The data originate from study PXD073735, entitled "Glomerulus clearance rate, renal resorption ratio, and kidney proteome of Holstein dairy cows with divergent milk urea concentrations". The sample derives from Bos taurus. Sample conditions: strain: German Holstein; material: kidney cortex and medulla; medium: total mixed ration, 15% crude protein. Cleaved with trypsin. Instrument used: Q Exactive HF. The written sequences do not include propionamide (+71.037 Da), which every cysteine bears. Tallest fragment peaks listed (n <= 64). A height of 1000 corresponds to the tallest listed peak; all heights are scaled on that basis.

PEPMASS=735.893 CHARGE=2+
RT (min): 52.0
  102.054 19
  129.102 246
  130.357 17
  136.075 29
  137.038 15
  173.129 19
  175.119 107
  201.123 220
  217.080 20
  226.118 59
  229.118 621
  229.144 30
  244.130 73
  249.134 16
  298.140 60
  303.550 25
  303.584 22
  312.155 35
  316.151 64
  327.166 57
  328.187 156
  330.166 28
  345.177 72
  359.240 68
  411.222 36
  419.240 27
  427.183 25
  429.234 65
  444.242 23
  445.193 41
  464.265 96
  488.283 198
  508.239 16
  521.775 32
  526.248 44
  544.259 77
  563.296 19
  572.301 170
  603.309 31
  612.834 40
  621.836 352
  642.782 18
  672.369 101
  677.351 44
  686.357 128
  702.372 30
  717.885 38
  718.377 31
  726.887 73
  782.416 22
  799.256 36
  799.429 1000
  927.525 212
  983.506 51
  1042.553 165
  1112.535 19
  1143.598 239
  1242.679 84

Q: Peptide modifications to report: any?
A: No, there is none to report.

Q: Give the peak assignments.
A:
* 175.12 = y1 +R
* 359.24 = y3 +AL
* 488.28 = y4 +E
* 603.31 = y5 +D
* 702.37 = y6 +V
* 799.43 = y7 +P
* 927.53 = y8 +K
* 464.27 = y8(2+)
* 1042.55 = y9 +D
* 521.78 = y9(2+)
* 1143.60 = y10 +T
* 572.30 = y10(2+)
* 1242.68 = y11 +V
* 621.84 = y11(2+)
* 686.36 = y12(2+) +E
* 229.12 = b2 +VE
* 328.19 = b3 +V
* 429.23 = b4 +T
* 544.26 = b5 +D
* 983.51 = b9
* 1112.54 = b10 +E
* 563.30 = y10-H2O(2+)
* 612.83 = y11-H2O(2+)
* 677.35 = y12-H2O(2+)
* 411.22 = b4-H2O
* 526.25 = b5-H2O
* 201.12 = a2
* 726.89 = parent-H2O(2+)
* 217.08 = int(TD)
* 244.13 = int(DK)
* 298.14 = int(VTD-H2O)
* 312.16 = int(PVD)
* 316.15 = int(VTD)
* 327.17 = int(TDK-H2O)
* 330.17 = int(EVT)
* 345.18 = int(TDK)
* 444.24 = int(VTDK)
* 445.19 = int(EVTD)
* 102.05 = immonium E

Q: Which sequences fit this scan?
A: VEVTDKPVDEALR [99%]

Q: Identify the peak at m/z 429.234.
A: Ion: b4. m/z: 429.234. Corresponds to the first 4 residues (VEVT), charge 1+.